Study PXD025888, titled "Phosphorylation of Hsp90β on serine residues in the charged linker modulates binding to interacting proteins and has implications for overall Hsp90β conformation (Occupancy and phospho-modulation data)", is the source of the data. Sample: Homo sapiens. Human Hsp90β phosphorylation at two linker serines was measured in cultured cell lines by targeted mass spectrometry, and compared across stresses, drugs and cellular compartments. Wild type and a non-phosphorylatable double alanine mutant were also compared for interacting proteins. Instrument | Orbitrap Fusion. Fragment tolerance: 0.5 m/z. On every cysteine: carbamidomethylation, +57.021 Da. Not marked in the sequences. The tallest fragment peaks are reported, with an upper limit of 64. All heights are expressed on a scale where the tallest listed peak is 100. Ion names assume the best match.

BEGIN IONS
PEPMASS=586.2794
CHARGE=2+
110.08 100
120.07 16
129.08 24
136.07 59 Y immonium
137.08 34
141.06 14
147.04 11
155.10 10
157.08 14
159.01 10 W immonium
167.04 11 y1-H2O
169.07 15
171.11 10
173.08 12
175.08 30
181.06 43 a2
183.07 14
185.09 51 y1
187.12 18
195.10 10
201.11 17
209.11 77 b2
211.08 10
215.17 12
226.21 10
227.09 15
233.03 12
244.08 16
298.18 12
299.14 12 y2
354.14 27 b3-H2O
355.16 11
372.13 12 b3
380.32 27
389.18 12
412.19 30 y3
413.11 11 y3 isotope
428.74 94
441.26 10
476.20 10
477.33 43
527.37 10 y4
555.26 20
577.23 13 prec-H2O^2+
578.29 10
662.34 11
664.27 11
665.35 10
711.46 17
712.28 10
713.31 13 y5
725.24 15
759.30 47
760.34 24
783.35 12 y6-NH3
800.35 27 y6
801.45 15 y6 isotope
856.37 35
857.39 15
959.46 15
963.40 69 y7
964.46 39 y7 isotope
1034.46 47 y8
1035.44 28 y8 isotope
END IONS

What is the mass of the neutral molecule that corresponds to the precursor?
Applying (m/z − 1.00728) × 2 yields 1170.544 Da.

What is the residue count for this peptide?
It has 9 residues.

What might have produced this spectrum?
1. HAYSWDINR(+10)	99%

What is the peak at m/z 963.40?
Peak at m/z 963.40, assigned y7: the last 7 residues (YSWDINR), charge 1+.